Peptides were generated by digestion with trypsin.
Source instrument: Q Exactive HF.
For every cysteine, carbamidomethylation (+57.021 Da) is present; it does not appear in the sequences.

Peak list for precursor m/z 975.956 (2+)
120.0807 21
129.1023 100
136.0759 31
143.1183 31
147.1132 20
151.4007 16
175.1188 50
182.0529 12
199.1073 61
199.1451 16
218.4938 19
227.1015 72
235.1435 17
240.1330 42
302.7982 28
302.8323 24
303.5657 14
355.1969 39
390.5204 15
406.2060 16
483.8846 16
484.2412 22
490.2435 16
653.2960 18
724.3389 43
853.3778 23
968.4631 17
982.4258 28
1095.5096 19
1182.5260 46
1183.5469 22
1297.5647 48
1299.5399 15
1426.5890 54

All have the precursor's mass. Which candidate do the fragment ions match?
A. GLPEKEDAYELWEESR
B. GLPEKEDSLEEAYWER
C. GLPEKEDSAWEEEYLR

GLPEKEDSLEEAYWER, choice B. Tally of matched b and y ions: 4 for A, 10 for B and 5 for C.

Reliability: firm, 99%
Identified fragments:
175.12  y1
490.24  y3
653.30  y4
724.34  y5
853.38  y6
982.43  y7
1095.51  y8
1182.53  y9
1297.56  y10
1426.59  y11
143.12  a2
355.20  internal PEK
484.24  internal PEKE
136.08  immonium Y